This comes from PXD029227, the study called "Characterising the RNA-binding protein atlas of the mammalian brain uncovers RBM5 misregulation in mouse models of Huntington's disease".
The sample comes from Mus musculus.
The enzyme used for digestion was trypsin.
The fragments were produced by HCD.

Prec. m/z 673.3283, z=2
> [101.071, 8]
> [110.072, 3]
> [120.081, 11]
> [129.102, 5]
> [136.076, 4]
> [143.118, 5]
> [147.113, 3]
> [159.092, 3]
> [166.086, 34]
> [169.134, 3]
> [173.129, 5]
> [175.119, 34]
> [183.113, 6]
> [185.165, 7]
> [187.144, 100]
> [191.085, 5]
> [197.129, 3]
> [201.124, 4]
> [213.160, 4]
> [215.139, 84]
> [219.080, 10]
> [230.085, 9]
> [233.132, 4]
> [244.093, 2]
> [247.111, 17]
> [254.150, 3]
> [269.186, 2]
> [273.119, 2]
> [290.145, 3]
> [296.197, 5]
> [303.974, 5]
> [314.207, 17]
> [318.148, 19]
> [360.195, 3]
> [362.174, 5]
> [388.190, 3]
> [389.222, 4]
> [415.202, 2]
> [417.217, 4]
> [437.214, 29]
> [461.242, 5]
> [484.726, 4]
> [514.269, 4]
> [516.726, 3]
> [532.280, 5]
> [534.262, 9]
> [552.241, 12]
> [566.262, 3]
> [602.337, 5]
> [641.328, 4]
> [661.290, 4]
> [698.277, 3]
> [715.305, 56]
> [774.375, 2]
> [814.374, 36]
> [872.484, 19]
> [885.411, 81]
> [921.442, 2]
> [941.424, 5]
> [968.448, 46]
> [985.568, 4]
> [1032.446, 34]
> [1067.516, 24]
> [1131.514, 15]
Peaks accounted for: [(175.119, "y1"), (290.145, "y2"), (437.214, "y3"), (552.241, "y4"), (715.305, "y5"), (814.374, "y6"), (885.411, "y7"), (1032.446, "y8"), (516.726, "y8++"), (1131.514, "y9"), (566.262, "y9++"), (215.139, "b2"), (314.207, "b3"), (461.242, "b4"), (532.280, "b5"), (273.119, "y2-NH3"), (698.277, "y5-NH3"), (968.448, "y8-CH4SO"), (484.726, "y8-CH4SO++"), (1067.516, "y9-CH4SO"), (534.262, "y9-CH4SO++"), (197.129, "b2-H2O"), (296.197, "b3-H2O"), (514.269, "b5-H2O"), (187.144, "a2"), (641.328, "parent-CH4SO++"), (185.165, "internal LV-CO"), (191.085, "internal M(ox)A-CO"), (213.160, "internal LV"), (219.080, "internal M(ox)A"), (247.111, "internal VM(ox)"), (318.148, "internal VM(ox)A"), (360.195, "internal LVM(ox)"), (417.217, "internal VM(ox)AV"), (120.081, "Imm-F"), (136.076, "Imm-Y")]
Peptide call: TLVM(ox)AVYDFDR
Match confidence: 99%
Not ruled out: none
Modified residues: oxidation on M4
Calculated mass: 1344.6384 Da
Bond coverage: 9 of 10
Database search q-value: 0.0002